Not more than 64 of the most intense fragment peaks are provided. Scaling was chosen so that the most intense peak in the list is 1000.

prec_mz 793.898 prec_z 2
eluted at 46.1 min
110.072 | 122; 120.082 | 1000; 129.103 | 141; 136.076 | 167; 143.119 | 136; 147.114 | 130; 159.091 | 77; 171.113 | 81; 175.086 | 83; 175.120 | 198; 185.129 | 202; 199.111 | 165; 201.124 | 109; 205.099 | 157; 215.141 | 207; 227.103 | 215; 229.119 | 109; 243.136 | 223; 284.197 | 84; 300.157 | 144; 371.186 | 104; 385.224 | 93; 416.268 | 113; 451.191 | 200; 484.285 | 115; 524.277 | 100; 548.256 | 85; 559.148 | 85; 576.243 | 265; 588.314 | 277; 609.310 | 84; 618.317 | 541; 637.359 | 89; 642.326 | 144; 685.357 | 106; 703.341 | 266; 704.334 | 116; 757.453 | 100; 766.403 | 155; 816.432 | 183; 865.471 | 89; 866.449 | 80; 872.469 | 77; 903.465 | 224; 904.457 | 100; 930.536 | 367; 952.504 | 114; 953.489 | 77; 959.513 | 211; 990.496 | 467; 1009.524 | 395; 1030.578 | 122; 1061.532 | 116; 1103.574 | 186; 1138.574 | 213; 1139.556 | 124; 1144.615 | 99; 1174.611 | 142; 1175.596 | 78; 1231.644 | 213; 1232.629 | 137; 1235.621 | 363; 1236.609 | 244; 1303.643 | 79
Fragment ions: 147.11 -> y1 | 524.28 -> y4 | 637.36 -> y5 | 766.40 -> y6 | 865.47 -> y7 | 952.50 -> y8 | 1009.52 -> y9 | 1138.57 -> y10 | 1235.62 -> y11 | 618.32 -> y11++ | 205.10 -> b2 | 129.10 -> y1-H2O | 609.31 -> y11-H2O++ | 120.08 -> imm(F) | 136.08 -> imm(Y)
Possible sequences:
1) FGFPEGSVELYAE[Methyl]K	85%
Theoretical neutral mass: 1585.7664 Da
Explained intensity: 33%
Bonds covered: 10 of 13
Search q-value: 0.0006
Order taken from the database: F1-G2, Y11-E13

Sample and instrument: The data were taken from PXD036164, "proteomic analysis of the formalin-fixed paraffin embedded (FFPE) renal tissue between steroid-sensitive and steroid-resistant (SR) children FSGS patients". The sample derives from Homo sapiens. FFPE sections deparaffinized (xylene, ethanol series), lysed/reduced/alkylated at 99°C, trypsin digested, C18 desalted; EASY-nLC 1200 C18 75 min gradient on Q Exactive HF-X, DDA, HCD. The sample: material: kidney biopsy, formalin-fixed paraffin-embedded; clinical group: focal segmental glomerulosclerosis (children). Enzymatic digestion was performed using trypsin. The peptide ions were fragmented by HCD.